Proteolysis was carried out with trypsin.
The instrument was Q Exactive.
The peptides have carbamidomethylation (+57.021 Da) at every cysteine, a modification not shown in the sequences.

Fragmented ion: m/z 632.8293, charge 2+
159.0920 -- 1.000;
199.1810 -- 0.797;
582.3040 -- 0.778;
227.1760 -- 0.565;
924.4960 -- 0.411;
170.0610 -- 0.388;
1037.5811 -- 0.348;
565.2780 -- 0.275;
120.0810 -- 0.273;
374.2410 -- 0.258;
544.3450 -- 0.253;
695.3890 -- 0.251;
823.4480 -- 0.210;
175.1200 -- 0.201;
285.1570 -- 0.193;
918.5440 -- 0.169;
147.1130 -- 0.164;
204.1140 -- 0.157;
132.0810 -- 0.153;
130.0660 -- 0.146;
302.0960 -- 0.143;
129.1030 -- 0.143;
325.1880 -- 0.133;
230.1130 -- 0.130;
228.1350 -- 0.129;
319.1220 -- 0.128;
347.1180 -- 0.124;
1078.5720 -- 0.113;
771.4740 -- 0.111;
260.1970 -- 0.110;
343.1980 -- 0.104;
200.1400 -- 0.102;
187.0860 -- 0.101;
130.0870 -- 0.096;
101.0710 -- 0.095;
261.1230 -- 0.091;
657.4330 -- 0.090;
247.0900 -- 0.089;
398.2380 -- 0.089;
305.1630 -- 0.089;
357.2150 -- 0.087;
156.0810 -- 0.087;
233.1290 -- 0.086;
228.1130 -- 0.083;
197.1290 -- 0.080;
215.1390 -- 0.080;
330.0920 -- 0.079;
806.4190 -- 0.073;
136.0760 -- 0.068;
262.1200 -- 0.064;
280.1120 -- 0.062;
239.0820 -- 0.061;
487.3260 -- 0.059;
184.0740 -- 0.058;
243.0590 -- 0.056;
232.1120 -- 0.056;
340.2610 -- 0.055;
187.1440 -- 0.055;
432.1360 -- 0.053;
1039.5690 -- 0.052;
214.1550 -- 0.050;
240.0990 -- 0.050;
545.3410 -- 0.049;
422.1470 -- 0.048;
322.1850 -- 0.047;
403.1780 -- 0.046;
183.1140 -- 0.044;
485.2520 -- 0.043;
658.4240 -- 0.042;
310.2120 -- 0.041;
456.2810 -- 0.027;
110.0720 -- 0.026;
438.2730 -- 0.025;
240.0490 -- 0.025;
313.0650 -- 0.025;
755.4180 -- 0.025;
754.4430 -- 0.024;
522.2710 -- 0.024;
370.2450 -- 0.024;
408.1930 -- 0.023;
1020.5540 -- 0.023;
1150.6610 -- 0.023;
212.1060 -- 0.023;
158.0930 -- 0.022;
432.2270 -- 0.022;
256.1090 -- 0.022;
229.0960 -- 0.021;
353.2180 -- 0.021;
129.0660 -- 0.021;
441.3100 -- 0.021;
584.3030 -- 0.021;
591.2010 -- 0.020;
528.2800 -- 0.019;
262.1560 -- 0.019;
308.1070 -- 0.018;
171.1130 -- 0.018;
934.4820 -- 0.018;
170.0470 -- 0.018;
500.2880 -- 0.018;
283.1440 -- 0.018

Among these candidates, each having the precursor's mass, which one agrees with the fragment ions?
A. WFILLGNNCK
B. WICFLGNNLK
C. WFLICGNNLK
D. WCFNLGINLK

Choose D, WCFNLGINLK. Matches among the b and y ions: 2 for A, 4 for B, 4 for C and 10 for D.

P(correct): 0.99
Fragment assignments: {"120.0810": "Imm-F", "129.1030": "y1-H2O", "130.0870": "y1-NH3", "147.1130": "y1", "159.0920": "Imm-W", "260.1970": "y2", "285.1570": "NLG internal", "319.1220": "a2", "347.1180": "b2", "357.2150": "y3-NH3", "374.2410": "y3", "398.2380": "NLGI internal", "422.1470": "CFN internal", "432.2270": "FNLG internal", "487.3260": "y4", "544.3450": "y5", "591.2010": "b4-NH3", "657.4330": "y6", "754.4430": "y7-NH3", "771.4740": "y7", "918.5440": "y8", "1078.5720": "y9"}